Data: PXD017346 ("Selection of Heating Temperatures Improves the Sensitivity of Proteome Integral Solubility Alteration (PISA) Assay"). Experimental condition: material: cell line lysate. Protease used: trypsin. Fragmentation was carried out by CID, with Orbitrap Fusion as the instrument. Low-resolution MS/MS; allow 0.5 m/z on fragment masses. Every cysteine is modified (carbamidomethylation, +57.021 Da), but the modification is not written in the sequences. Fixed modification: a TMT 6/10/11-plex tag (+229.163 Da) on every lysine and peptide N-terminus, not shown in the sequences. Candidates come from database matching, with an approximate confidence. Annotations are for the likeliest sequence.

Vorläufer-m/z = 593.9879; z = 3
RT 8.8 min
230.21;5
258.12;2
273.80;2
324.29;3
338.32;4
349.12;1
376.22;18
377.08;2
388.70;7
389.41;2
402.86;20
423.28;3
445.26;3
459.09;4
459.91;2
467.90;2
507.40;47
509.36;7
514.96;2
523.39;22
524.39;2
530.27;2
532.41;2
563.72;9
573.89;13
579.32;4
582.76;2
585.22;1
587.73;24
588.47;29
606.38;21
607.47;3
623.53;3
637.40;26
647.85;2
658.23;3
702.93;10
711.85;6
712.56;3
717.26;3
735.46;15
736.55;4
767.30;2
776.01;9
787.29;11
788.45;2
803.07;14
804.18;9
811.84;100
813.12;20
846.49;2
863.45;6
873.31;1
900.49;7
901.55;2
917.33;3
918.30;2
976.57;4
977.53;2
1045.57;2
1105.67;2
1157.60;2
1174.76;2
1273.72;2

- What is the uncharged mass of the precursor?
  Multiplying (m/z − 1.00728) by 3 gives a neutral mass of 1778.942 Da.

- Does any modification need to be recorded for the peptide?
  Negative.

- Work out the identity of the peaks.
  y2 at 507.40 | b8++ at 637.40 | b7++ at 587.73 | b6++ at 523.39 | y3 at 606.38 | b4++ at 402.86 | y1 at 376.22 | y4 at 735.46 | b4-NH3 at 787.29 | b9++ at 702.93 | b5-NH3 at 900.49 | y5 at 863.45 | b3++ at 338.32 | y6 at 976.57 | y4 isotope at 736.55 | y5-H2O++ at 423.28 | b5 at 917.33 | b3-NH3 at 658.23 | y3 isotope at 607.47 | y5-NH3 at 846.49 | b4-NH3 isotope at 788.45 | b5 isotope at 918.30 | b8 at 1273.72 | y7 at 1105.67 | y6 isotope at 977.53 | b5-NH3 isotope at 901.55 | b6 at 1045.57 | y1 isotope at 377.08

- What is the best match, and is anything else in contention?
  CREEIQEVMK (0.99)

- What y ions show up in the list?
  y1, y2, y3, y4, y5, y6 and y7.

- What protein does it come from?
  Ultra-long-chain fatty acid omega-hydroxylase (CYP4F22, Q6NT55), residues 361 to 370.